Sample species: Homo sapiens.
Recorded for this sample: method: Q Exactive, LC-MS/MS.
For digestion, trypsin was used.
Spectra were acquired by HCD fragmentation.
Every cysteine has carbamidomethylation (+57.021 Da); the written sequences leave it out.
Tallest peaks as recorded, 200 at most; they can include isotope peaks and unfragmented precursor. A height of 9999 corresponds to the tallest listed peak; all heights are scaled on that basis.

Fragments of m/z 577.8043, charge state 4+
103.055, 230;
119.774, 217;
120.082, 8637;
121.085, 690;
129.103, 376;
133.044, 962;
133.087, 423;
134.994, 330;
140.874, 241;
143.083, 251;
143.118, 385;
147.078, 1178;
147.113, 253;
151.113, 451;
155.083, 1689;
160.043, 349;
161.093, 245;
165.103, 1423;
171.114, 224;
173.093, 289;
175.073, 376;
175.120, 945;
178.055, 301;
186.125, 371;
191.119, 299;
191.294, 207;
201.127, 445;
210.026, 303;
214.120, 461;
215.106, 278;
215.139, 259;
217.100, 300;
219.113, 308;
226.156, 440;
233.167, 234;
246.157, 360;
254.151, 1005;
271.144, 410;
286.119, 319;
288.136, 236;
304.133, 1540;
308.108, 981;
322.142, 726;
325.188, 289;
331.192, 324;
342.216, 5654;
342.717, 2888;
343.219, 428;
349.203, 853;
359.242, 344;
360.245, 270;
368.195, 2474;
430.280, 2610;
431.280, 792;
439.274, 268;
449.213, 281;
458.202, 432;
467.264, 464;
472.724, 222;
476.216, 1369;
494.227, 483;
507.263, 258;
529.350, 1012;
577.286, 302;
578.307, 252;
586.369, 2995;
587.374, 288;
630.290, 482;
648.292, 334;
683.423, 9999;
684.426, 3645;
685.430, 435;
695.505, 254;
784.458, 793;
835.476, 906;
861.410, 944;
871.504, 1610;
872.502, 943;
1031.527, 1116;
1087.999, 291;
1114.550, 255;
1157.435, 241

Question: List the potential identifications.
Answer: SSFATPGVNVGLFCSTPGVALAR (confidence 99%)

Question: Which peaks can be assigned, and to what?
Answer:
- 120.082: Imm-F
- 121.085: Imm-F isotope
- 133.044: Imm-C(cam)
- 143.118: int GL-28
- 147.078: a2
- 155.083: int PG
- 171.114: int GL
- 173.093: int AT
- 175.073: b2
- 175.120: y1
- 186.125: int VN-28
- 191.119: int FA-28
- 214.120: int VN
- 219.113: int FA
- 246.157: y2
- 254.151: int PGV
- 271.144: int GVN
- 304.133: b3-18
- 308.108: int FC
- 322.142: b3
- 325.188: int PGVA
- 342.216: y7^2+
- 342.717: y7^2+ isotope
- 343.219: y7^2+ 2nd isotope
- 359.242: y3
- 368.195: int PGVN
- 430.280: y4
- 431.280: y4 isotope
- 467.264: int PGVNV
- 476.216: b5-18
- 494.227: b5
- 507.263: y10-18^2+
- 529.350: y5
- 586.369: y6
- 587.374: y6 isotope
- 630.290: b7-18
- 683.423: y7
- 684.426: y7 isotope
- 685.430: y7 2nd isotope
- 861.410: b9
- 871.504: y9
- 872.502: y9 isotope
- 1031.527: y10

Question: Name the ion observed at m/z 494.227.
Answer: The ion b5 accounts for m/z 494.227: the first 5 residues (SSFAT), charge 1+.

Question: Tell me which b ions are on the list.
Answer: b2, b3, b5 and b9.

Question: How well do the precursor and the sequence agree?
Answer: Theoretical m/z 577.7993; mass error +8.6 ppm.